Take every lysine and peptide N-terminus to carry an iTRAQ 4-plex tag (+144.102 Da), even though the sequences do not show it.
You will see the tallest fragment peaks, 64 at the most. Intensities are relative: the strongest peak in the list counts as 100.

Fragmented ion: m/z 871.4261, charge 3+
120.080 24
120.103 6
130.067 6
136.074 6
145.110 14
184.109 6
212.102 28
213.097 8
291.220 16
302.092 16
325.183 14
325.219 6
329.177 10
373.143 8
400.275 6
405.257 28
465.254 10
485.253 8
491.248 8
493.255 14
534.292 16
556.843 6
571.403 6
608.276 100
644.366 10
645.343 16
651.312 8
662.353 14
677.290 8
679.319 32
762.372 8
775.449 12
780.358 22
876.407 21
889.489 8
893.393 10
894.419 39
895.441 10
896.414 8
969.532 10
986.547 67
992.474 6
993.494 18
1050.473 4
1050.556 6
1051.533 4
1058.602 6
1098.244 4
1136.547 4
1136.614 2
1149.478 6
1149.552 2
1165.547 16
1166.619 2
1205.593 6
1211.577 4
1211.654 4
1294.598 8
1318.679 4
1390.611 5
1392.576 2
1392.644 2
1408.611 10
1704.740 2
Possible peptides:
  YGQDATNVGDEGGFAPNIQENK (confidence 0.99)
Modified residues: only the fixed ones
Monoisotopic mass: 2611.2394 Da
Precursor error: +6.5 ppm
Bonds covered: 17 of 21
Order taken from the database: Y1-Q3, F14-A15
Peaks accounted for:
120.080 24 imm. F
120.103 6 none
130.067 6 none
136.074 6 imm. Y
145.110 14 cleaved tag
184.109 6 int PN-CO
212.102 28 int PN
213.097 8 none
291.220 16 y1+
302.092 16 none
325.183 14 int PNI
325.219 6 none
329.177 10 none
373.143 8 none
400.275 6 none
405.257 28 y2+
465.254 10 a3+
485.253 8 y7-NH3++
491.248 8 none
493.255 14 b3+
534.292 16 y3+
556.843 6 none
571.403 6 none
608.276 100 b4+
644.366 10 y4-H2O+
645.343 16 y4-NH3+
651.312 8 y11-NH3++
662.353 14 y4+
677.290 8 none
679.319 32 b5+
762.372 8 b6-H2O+
775.449 12 y5+
780.358 22 b6+
876.407 21 b7-H2O+
889.489 8 y6+
893.393 10 none
894.419 39 b7+
895.441 10 none
896.414 8 none
969.532 10 y7-NH3+
986.547 67 y7+
992.474 6 none
993.494 18 b8+
1050.473 4 b9+
1050.556 6 none
1051.533 4 y19-H2O++
1058.602 6 none
1098.244 4 none
1136.547 4 none
1136.614 2 none
1149.478 6 none
1149.552 2 none
1165.547 16 b10+
1166.619 2 none
1205.593 6 none
1211.577 4 none
1211.654 4 none
1294.598 8 b11+
1318.679 4 y11+
1390.611 5 b13-H2O+
1392.576 2 none
1392.644 2 none
1408.611 10 b13+
1704.740 2 none

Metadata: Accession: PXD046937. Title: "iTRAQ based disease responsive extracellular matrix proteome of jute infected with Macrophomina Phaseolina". Source organism: Corchorus olitorius. Proteolysis: trypsin. Spectra from TripleTOF 6600.